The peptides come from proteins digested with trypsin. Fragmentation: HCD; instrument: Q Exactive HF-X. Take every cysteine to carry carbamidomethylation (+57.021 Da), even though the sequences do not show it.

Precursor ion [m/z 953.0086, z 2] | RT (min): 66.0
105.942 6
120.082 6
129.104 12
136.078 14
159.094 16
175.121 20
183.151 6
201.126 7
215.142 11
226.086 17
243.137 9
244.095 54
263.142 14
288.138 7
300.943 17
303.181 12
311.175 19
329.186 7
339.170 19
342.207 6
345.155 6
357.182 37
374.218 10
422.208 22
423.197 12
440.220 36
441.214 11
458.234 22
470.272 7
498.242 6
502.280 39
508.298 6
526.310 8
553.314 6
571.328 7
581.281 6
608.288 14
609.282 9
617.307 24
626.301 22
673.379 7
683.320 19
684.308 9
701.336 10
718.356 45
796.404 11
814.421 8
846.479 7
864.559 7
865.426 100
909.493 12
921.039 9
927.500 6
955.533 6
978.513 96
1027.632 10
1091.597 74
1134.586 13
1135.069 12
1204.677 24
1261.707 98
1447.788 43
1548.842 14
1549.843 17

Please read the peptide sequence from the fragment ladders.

From precursor m/z 953.0086 and charge 2+, the neutral mass comes to 1904.003 Da.

y ions in order from the C-terminus, measured from water plus a proton (19.018):
y1 175.121: +156.103 = R
y(n) 303.181: +128.060 = possibly Q, or A + G
y(n) 374.218: +71.037 = A
y(n) 502.280: +128.062 = Q
y(n) 617.307: +115.027 = D
y(n) 718.356: +101.049 = T
y(n) 865.426: +147.070 = F
y(n) 978.513: +113.087 = L/I
y(n) 1091.597: +113.084 = L/I
y(n) 1204.677: +113.080 = L/I
y(n) 1261.707: +57.030 = G
y(n) 1447.788: +186.081 = W
y(n) 1548.842: +101.054 = T
Subtract the last y ion from the whole peptide (MH+): 356.17 = a gap (residues unknown)

From the N-terminus, the b series, with one proton (1.007) as its origin:
b2 244.095: +243.088 = possibly D + Q, or E + N, or G + W
b3 357.182: +113.087 = L/I
b4 458.234: +101.052 = T
b6 701.336: +243.102 = possibly D + K, or D + Q, or E + N, or G + W
b7 814.421: +113.085 = L/I
b8 927.500: +113.079 = L/I

Sequence with mass gaps: [243.088]LTWGLLLFTDQA[128.060]R. L = Leu or Ile.

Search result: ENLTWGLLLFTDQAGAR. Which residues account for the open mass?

The gap of 243.088 is EN, calculated 243.086.
The gap of 128.060 is GA, calculated 128.059.
The whole peptide comes to 1903.979 Da, against 1904.003 measured.

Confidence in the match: 0.99
Peak identities: F immonium at 120.082, W immonium at 159.094, y1 at 175.121, int(LT) at 215.142, b2-H2O at 226.086, b2 at 244.095, int(TW) at 288.138, y3 at 303.181, a3 at 329.186, b3-H2O at 339.170, b3 at 357.182, y4 at 374.218, b4-H2O at 440.220, b4 at 458.234, y5 at 502.280, y6 at 617.307, b5-H2O at 626.301, b6-H2O at 683.320, b6-NH3 at 684.308, b6 at 701.336, y7 at 718.356, b7-H2O at 796.404, b7 at 814.421, y8 at 865.426, b8-H2O at 909.493, b8 at 927.500, y9 at 978.513, y10 at 1091.597, y11 at 1204.677, y12 at 1261.707, y13 at 1447.788, y14 at 1548.842, y14 M+1 at 1549.843